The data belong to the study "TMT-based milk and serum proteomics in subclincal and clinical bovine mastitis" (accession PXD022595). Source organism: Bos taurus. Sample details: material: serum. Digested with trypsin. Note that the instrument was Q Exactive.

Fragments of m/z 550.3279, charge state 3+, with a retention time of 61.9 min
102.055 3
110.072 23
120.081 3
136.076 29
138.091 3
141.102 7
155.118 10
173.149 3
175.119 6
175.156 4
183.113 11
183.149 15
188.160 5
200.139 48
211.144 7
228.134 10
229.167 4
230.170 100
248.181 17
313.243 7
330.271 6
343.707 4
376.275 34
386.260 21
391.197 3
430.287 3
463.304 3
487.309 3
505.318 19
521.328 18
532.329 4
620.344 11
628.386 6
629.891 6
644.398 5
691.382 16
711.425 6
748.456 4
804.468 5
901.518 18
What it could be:
1) NLYK[+229.1629]PLADEK[+229.1629]	0.99
Modified residues: a TMT 6/10/11-plex tag on K4 and a TMT 6/10/11-plex tag on K10
Monoisotopic mass: 1647.9602 Da
Precursor mass error: +1.0 ppm
Explained intensity: 69%
Residues whose order the peaks leave open: N1-L2
Interpreted peaks: 102.055 imm. E, 136.076 imm. Y, 183.149 internal-PL-CO, 200.139 a2, 211.144 internal-PL, 228.134 b2, 230.170 intact tag, 376.275 y1, 391.197 b3, 487.309 y2-H2O, 505.318 y2, 521.328 internal-YK[+229.1629], 620.344 y3, 629.891 y7 2+, 691.382 y4, 711.425 y8 2+, 748.456 b4, 804.468 y5, 901.518 y6